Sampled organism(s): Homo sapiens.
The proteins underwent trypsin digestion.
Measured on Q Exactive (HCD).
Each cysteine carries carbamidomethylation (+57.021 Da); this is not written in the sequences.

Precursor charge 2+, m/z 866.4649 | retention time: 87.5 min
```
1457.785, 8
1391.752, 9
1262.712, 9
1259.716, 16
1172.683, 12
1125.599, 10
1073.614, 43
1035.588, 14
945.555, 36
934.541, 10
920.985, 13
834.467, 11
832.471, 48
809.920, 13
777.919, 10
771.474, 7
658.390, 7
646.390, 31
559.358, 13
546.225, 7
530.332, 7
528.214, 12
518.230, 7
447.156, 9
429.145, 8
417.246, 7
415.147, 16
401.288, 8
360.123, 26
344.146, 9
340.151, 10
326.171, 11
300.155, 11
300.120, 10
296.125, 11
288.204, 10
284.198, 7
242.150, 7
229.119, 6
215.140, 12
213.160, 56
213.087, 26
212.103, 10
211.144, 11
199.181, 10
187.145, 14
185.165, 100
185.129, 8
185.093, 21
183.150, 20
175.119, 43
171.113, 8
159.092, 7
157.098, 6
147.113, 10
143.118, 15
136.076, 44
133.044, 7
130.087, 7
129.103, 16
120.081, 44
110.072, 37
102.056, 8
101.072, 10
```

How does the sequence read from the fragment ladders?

Precursor m/z = 866.4649, charge = 2+, neutral mass = 1730.915 Da.

y fragments, read from the C-terminus, starting with one water and one proton (19.018):
y1 175.119: +156.101 = R
y2 288.204: +113.085 = L/I
y3 401.288: +113.084 = L/I
y5 559.358: +158.070 = maybe A + S, or G + T; order not shown
y6 646.390: +87.032 = S
y7 832.471: +186.081 = W
y8 945.555: +113.084 = L/I
y9 1073.614: +128.059 = Q
y10 1172.683: +99.069 = V
y11 1259.716: +87.033 = S
Gap between the last y ion and the whole peptide (MH+): 472.21 = unidentified residues

Reading from the N-terminal end, the b series starts at a proton (1.007):
b2 211.144: +210.137 = maybe L/I + P; order not shown
b3 326.171: +115.027 = D

From b 326.171, y 1259.716 and the neutral mass: 147.04 = M(+15.99)

Reading, N- to C-terminus: <210.137>DM[Oxidation]SVQLWS<158.070>LLR (unresolved stretches are given as masses). I and L are not distinguished.

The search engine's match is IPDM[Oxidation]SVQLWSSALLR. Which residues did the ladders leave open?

The gap of 210.137 is IP, calculated 210.137.
The gap of 158.070 is SA, calculated 158.069.
Total: 1730.903 Da calculated, 1730.915 Da from the precursor.

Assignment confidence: 90%
Marked peaks: 832.471 = y7, 175.119 = y1, 1073.614 = y9, 945.555 = y8, 646.390 = y6, 360.123 = int. PDM[Oxidation], 183.150 = a2, 1259.716 = y11, 809.920 = y14 2+, 559.358 = y5, 1172.683 = y10, 326.171 = b3, 834.467 = p-CH4SO 2+, 211.144 = b2, 777.919 = y14-CH4SO 2+, 101.072 = imm Q, 288.204 = y2, 447.156 = int. PDM[Oxidation]S, 1457.785 = y13-CH4SO, 401.288 = y3, 159.092 = imm W, 546.225 = int. PDM[Oxidation]SV